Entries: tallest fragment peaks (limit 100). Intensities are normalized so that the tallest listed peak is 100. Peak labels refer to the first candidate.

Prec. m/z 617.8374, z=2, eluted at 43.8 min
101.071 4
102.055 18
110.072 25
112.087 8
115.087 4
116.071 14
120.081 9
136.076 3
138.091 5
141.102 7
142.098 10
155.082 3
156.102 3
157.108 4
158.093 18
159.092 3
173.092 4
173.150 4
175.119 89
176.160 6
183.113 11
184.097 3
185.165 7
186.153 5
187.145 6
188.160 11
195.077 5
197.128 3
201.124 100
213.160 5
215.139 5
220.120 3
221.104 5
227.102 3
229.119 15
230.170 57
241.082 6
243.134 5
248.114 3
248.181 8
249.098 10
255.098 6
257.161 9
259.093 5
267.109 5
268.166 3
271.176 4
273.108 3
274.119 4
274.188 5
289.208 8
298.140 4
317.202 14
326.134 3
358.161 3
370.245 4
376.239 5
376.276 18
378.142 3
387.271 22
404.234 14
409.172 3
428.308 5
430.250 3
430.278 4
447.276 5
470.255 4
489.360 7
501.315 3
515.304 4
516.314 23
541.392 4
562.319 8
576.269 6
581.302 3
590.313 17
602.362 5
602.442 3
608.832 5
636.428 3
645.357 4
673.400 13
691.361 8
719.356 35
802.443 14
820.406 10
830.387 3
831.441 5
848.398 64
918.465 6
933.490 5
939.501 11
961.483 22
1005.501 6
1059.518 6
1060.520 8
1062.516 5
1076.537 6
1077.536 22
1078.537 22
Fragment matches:
102.055  immonium E
112.087  immonium R-NH3
157.108  y1-H2O
158.093  y1-NH3
159.092  immonium W
175.119  y1
230.170  cleaved tag
257.161  y2-NH3
274.188  y2
289.208  a1
317.202  b1
370.245  y3-NH3
376.239  a2
387.271  y3
404.234  b2
516.314  y4
562.319  a3
590.313  b3
608.832  p-H2O++
645.357  y5
691.361  a4
719.356  b4
820.406  a5
830.387  b5-H2O
831.441  y6
848.398  b5
918.465  y7
933.490  a6
961.483  b6
Suggested sequence: (tmt)-SSWEELVR - near certain
Formula: C52[13C]4H88N13[15N]O17
Share of listed intensity explained: 47%
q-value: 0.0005
Source protein: Ubiquitin carboxyl-terminal hydrolase 25 (Usp25, P57080)
Residues: 632-639
Measured neutral mass: 1233.660 Da

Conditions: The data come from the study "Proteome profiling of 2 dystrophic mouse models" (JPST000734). Organism of origin: Mus musculus. Proteome profiling of tibialis anterior muscle from wild-type C57BL/6 mice and two dystrophin-deficient Duchenne muscular dystrophy models (mdx and mdx52) at three ages, with three mice per group. Each age was analysed as one TMT10 set containing all three genotypes, then fractionated by peptide isoelectric focusing. The sample: strain: C57BL/6 background; material: tibialis anterior muscle; health: mixed: healthy and Duchenne muscular dystrophy models; multiplexed genotypes: wild type, mdx, mdx52 (3 mice each); fraction: IEF fraction 47. Proteolysis was carried out with trypsin. The spectra come from Q Exactive, and fragmentation was by HCD.